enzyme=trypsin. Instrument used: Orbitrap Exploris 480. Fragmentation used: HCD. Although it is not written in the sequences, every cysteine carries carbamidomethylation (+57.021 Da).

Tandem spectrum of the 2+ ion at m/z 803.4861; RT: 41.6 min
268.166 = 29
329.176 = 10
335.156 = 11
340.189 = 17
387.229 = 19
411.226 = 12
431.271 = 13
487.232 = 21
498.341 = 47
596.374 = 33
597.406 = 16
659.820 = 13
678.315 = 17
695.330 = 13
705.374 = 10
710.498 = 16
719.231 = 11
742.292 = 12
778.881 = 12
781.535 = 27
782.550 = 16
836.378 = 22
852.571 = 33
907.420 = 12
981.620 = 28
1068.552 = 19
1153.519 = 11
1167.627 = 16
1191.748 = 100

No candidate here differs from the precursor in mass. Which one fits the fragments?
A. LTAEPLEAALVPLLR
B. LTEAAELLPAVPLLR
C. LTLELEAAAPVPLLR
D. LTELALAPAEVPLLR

Answer: A

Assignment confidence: confident, 99%
Fragment annotation:
y11: 1191.75
y4: 498.34
y11++: 596.37
y8: 852.57
b3-H2O: 268.17
y9: 981.62
y7: 781.54
internal EPL: 340.19
y5: 597.41
y6: 710.50
internal AEPL: 411.23